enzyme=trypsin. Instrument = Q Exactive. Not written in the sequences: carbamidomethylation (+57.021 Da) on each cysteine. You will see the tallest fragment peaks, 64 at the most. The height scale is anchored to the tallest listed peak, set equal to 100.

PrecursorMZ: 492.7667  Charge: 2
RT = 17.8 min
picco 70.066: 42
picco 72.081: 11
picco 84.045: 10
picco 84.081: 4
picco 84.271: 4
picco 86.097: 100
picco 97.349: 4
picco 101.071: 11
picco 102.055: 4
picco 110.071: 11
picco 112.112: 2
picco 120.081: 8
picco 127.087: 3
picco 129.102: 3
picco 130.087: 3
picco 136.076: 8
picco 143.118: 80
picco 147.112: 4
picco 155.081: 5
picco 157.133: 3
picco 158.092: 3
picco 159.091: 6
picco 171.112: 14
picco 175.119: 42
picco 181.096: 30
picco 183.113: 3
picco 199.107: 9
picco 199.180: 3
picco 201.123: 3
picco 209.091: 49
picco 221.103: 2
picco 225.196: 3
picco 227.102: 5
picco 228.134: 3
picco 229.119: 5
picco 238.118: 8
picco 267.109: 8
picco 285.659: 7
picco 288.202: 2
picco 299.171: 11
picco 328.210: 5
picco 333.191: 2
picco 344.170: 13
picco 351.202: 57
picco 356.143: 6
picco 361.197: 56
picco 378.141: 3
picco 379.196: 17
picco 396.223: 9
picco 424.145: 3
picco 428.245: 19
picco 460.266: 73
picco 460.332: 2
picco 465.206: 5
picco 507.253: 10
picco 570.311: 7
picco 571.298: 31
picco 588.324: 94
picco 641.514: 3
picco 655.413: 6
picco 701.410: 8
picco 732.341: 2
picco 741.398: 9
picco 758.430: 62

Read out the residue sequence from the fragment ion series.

Precursor m/z = 492.7667, charge = 2+, neutral mass = 983.519 Da.

y series, read from the C-terminus, starting from water plus a proton (19.018):
y1 175.119: +156.101 = R
y2 361.197: +186.078 = W
y3 460.266: +99.069 = V
y4 588.324: +128.058 = Q
y5 701.410: +113.086 = L/I
y6 758.430: +57.020 = G
From the final y ion to the full peptide (MH+): 226.10 = a gap, perhaps E + P

From these steps alone: [226.10]GLQVWR. L = Leu or Ile.

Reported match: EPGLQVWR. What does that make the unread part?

- EP: calculated 226.095, observed 226.10
Calculated mass 983.519 Da; observed 983.519 Da.

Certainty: firm, 99%
Fragment annotation: Imm-L/I at 86.097 | y4 at 588.324 | internal GL-CO at 143.118 | y3 at 460.266 | y6 at 758.430 | y2 at 361.197 | b2-H2O at 209.091 | Imm-P at 70.066 | y1 at 175.119 | y4-NH3 at 571.298 | y7 2+ at 428.245 | b4-H2O at 379.196 | internal GL at 171.112 | y2-NH3 at 344.170 | internal GLQ at 299.171 | Imm-V at 72.081 | Imm-Q at 101.071 | Imm-E-H2O at 84.045 | b5-H2O at 507.253 | a2 at 199.107 | y6-NH3 at 741.398 | internal PGLQ at 396.223 | y5 at 701.410 | y4-H2O at 570.311 | Imm-W at 159.091 | internal PG at 155.081 | b2 at 227.102 | a1 at 102.055 | internal QV at 228.134 | y1-NH3 at 158.092 | internal PG-CO at 127.087